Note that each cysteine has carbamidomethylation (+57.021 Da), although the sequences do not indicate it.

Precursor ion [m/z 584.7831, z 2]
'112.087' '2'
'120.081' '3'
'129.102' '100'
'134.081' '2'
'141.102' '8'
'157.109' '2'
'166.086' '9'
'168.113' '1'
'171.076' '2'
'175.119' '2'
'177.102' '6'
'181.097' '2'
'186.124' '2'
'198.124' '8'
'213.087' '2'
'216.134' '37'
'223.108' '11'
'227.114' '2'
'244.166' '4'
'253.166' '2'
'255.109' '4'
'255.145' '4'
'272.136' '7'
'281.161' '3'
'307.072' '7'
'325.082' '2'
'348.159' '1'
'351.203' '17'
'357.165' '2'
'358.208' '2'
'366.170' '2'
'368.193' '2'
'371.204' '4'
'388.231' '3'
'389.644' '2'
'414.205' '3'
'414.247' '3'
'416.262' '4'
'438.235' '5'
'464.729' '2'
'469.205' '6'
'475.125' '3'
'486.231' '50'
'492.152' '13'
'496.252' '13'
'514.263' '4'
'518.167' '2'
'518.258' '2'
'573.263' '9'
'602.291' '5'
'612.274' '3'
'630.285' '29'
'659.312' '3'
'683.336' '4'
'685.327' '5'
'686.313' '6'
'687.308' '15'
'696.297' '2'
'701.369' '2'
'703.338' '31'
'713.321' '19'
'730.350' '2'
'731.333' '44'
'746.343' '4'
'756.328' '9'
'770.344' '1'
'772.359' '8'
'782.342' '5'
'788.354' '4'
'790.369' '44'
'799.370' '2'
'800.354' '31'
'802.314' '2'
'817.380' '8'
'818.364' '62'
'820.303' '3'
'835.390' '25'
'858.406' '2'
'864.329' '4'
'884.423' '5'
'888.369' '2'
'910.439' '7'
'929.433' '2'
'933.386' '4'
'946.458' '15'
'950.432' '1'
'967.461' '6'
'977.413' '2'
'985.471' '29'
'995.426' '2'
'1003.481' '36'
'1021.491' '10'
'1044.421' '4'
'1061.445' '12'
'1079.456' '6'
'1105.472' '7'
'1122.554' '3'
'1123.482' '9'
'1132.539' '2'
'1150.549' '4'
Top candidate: RDVDSGTSKGF
Reliability: 99%
Modifications: none; Share of listed intensity explained: 57%; Backbone bonds with an ion: 9 of 10; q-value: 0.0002; Observed mass: 1167.552 Da; Peptide ends: one end was not made by the enzyme
Interpreted peaks: 818.364 = b8, 486.231 = b4, 731.333 = b7, 790.369 = a8, 216.134 = int. SK, 1003.481 = b10, 800.354 = b8-H2O, 703.338 = a7, 985.471 = b10-H2O, 630.285 = b6, 713.321 = b7-H2O, 351.203 = y3, 946.458 = b9, 223.108 = y2, 166.086 = y1, 573.263 = b5, 198.124 = int. SK-H2O, 272.136 = b2, 469.205 = b4-NH3, 602.291 = a6, 438.235 = y4, 371.204 = b3, 683.336 = y7, 255.109 = b2-NH3, 120.081 = F immonium, 612.274 = b6-H2O, 357.165 = b7-H2O²⁺, 186.124 = int. KG, 929.433 = b9-NH3, 366.170 = b7²⁺, 464.729 = b9-H2O²⁺, 995.426 = y10-NH3, 112.087 = R-NH3 immonium

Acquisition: In terms of species, the sample is from Caenorhabditis elegans. The sample: strain: syp-4::ha(ie29); gfp::cosa-1(meIs8); genotype: HA-tagged SYP-4, GFP-tagged COSA-1; material: meiotic nuclei from germline; time: young adult (48 hours after L1); medium: peptone-enriched nematode growth medium with E. coli OP50; treatment: bait: anti-HA antibody (SYP-4::HA); extract: anti-HA immunoprecipitation, in-gel digestion. The protease used was chymotrypsin.